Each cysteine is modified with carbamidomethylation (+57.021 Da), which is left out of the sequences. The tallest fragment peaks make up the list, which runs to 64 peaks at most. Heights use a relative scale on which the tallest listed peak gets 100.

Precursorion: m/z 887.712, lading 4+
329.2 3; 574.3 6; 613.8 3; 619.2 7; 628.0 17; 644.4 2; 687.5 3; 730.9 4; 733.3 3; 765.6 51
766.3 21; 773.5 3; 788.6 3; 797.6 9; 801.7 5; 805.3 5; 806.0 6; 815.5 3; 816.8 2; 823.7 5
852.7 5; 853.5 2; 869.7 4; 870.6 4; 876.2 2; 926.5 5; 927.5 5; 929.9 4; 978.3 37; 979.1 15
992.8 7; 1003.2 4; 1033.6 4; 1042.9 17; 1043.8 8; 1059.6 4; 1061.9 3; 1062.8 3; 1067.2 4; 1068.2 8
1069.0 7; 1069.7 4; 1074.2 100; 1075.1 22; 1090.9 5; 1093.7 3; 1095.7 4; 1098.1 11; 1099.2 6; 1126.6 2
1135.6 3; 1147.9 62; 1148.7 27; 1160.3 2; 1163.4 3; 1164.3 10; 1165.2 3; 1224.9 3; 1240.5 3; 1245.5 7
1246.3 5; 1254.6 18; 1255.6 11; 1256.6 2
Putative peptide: SGLAPAERDTAGQPIEPADIDRDIPFQISAVAAR (0.90)
Elemental formula: C153H247N45O52
Share of listed intensity explained: 55%
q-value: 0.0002
Protein match: Probable peptidoglycan biosynthesis protein MviN (mviN, P9WJK3)
Organism: Mycobacterium tuberculosis
Peak annotations: 1074.2 y30 3+ | 1147.9 y21 2+ | 765.6 y21 3+ | 978.3 y18 2+ | 1254.6 b13 | 1042.9 y19 2+ | 628.0 b13 2+ | 1255.6 b13 iso1 | 797.6 b16 2+ | 574.3 y6 | 1059.6 y10 | 329.2 b4 | 815.5 y8 | 687.5 y7 | 1126.6 b12

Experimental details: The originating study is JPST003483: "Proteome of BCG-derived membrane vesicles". Organism: Mycobacterium tuberculosis variant bovis BCG. Sample details: strain: BCG; material: membrane vesicles; extract: SDS-PAGE in-gel tryptic digest. The proteins were cleaved with trypsin. Measurements were performed with LTQ Orbitrap Velos Pro as the instrument. Fragment m/z values are accurate only to about 0.5.